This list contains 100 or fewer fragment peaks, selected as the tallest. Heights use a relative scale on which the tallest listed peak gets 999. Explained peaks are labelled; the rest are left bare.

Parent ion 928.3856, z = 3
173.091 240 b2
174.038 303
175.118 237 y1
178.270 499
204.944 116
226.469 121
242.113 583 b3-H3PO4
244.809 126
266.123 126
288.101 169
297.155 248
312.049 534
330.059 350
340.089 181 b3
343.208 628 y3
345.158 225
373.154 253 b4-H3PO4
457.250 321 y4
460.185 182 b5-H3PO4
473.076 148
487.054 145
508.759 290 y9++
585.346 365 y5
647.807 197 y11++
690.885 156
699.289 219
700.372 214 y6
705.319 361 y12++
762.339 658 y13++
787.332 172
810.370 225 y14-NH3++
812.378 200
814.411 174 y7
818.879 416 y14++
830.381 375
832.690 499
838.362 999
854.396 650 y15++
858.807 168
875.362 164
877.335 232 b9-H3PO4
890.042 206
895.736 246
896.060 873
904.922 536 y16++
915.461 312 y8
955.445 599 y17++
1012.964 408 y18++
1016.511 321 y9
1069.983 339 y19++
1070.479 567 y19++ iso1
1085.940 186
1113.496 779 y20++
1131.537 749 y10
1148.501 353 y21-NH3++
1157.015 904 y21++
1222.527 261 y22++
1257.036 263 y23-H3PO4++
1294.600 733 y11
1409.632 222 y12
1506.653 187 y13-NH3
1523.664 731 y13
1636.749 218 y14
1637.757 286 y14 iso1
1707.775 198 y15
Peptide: TAS(+79.97)MSSNDTTAINDYDTTNDKNPAR [very likely, 95%]
Modifications: phosphorylation on S3; Monoisotopic mass: 2782.1389 Da; Precursor mass error: -1.4 ppm; Matched intensity: 67%; Stretches of unproven order: T1-A2, P23-A24

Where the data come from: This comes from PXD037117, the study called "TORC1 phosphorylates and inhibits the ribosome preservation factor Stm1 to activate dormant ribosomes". Organisms in this study: Saccharomyces cerevisiae and Homo sapiens. Experimental condition: extract: phosphopeptides (Fe(III)-IMAC enrichment). Note that the instrument was Orbitrap Fusion Lumos.